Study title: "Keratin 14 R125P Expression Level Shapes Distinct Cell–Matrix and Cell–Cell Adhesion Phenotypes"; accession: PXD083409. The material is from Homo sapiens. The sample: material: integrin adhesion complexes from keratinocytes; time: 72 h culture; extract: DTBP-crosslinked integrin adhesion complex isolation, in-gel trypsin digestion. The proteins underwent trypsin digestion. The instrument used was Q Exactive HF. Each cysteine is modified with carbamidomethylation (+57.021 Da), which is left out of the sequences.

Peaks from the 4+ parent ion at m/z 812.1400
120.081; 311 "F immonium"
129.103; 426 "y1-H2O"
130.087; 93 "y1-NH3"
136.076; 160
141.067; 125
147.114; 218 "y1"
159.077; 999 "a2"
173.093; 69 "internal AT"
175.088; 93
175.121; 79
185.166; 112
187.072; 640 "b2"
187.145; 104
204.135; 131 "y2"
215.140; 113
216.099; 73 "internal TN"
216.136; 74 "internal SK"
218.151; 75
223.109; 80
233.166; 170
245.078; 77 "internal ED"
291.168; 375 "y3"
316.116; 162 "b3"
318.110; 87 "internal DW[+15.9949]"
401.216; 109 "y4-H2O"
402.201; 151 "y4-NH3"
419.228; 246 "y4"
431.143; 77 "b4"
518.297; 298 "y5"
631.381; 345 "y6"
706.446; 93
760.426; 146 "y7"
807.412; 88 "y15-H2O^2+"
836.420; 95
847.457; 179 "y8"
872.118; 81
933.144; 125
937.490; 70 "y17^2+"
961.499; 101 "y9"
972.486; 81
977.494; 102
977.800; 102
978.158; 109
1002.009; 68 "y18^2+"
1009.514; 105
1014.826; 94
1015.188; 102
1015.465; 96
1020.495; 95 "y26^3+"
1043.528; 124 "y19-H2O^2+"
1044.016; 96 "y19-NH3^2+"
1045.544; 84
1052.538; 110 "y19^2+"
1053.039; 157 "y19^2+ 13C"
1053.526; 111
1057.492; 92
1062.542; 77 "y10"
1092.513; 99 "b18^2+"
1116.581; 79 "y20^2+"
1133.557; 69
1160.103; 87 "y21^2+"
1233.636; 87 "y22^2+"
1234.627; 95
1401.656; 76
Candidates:
1. DAEDW[+15.9949]FFSKTEELNREVATNSELVQSGK, 0.70
2. anything else, 0.30